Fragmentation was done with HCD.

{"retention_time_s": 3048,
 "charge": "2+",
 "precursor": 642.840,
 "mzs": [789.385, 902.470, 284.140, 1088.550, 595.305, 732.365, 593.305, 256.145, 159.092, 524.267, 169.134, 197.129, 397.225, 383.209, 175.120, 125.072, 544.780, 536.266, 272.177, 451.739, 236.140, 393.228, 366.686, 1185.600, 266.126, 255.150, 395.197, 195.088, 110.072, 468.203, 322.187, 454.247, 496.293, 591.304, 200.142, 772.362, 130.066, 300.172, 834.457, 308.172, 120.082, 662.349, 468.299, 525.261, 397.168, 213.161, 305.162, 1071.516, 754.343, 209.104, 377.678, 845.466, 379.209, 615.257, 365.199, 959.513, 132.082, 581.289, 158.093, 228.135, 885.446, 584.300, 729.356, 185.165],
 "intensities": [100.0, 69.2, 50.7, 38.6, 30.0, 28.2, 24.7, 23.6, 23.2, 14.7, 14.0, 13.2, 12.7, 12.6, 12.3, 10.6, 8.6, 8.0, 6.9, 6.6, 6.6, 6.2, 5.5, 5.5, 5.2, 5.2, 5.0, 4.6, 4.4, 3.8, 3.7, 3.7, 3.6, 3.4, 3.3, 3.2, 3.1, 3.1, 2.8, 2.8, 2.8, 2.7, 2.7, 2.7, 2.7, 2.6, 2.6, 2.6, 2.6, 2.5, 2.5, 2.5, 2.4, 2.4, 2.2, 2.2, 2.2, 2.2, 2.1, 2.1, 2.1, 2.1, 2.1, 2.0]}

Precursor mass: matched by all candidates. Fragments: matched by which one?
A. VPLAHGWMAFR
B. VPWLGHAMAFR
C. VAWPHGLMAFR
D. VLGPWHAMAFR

Best fit: B
Ion types: b and y; matched: 9 for A, 18 for B, 8 for C and 10 for D.

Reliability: 0.99
Labelled peaks: y7 789.39, y8 902.47, internal-PW 284.14, y9 1088.55, y5 595.31, y6 732.37, y10 2+ 593.31, internal-PW-CO 256.15, Imm-W 159.09, y4 524.27, a2 169.13, b2 197.13, internal-PWL 397.23, b3 383.21, y1 175.12, y9 2+ 544.78, y9-NH3 2+ 536.27, internal-WL-CO 272.18, y8 2+ 451.74, y3 393.23, y6 2+ 366.69, y10 1185.60, internal-GHA 266.13, y7 2+ 395.20, internal-GH 195.09, Imm-H 110.07, y2 322.19, internal-PWLG 454.25, b4 496.29, internal-PWLGH 591.30, y7-NH3 772.36, internal-WL 300.17, internal-LGH 308.17, Imm-F 120.08, a4 468.30, internal-GHAM 397.17, y2-NH3 305.16, y9-NH3 1071.52, internal-HA 209.10, internal-LGHA 379.21, b3-H2O 365.20, y1-NH3 158.09, y8-NH3 885.45